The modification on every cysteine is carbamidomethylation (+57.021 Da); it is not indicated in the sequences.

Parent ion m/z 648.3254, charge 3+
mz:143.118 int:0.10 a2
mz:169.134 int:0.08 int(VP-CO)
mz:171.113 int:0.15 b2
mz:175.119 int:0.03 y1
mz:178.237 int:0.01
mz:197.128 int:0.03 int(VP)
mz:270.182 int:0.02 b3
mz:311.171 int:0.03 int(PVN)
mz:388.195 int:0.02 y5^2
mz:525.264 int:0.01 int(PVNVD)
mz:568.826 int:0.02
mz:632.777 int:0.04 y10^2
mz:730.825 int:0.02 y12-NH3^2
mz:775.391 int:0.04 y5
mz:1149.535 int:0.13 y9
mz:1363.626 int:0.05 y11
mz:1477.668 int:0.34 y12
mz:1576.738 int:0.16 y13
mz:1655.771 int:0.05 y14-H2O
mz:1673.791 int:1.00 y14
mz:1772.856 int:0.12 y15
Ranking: {"AVVPVNVDSTADEEWRR": "high, 99%"}
Chemical formula: C83H131N25O29
Theoretical neutral mass: 1941.9545 Da
Precursor error: -0.0 ppm
Share of listed intensity explained: 99%
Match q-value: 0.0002
Protein's organism: Trichoplusia ni
Observed mass: 1941.954 Da
Order not shown by the fragments: A1-V2, S9-D12, E13-R16

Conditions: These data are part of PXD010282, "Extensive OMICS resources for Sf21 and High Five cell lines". Species in the dataset: Spodoptera frugiperda and Trichoplusia ni. Cleavage enzyme: trypsin. Where isotope peaks gave a fragment's charge, it was converted to its singly charged m/z.